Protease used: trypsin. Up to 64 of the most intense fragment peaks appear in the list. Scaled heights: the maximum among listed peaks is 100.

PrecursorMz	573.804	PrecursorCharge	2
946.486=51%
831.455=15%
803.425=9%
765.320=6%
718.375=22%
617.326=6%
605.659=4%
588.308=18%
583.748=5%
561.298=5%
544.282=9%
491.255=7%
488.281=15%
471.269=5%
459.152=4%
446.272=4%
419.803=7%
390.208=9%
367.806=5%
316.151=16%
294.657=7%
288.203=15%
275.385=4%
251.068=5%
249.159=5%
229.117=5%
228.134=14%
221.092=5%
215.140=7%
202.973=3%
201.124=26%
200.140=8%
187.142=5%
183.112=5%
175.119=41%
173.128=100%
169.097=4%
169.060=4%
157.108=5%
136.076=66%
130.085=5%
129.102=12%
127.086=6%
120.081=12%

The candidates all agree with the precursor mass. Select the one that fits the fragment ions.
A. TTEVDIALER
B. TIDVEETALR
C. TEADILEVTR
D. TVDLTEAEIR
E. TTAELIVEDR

Answer: D

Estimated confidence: very high, 99%
Fragment ions: y1-H2O+ = 157.108; a2+ = 173.128; y1+ = 175.119; b2-H2O+ = 183.112; internal-LT-CO = 187.142; b2+ = 201.124; internal-LT = 215.140; internal-DL = 229.117; y2+ = 288.203; b3+ = 316.151; y4+ = 488.281; y5+ = 617.326; y6+ = 718.375; y7+ = 831.455; y8+ = 946.486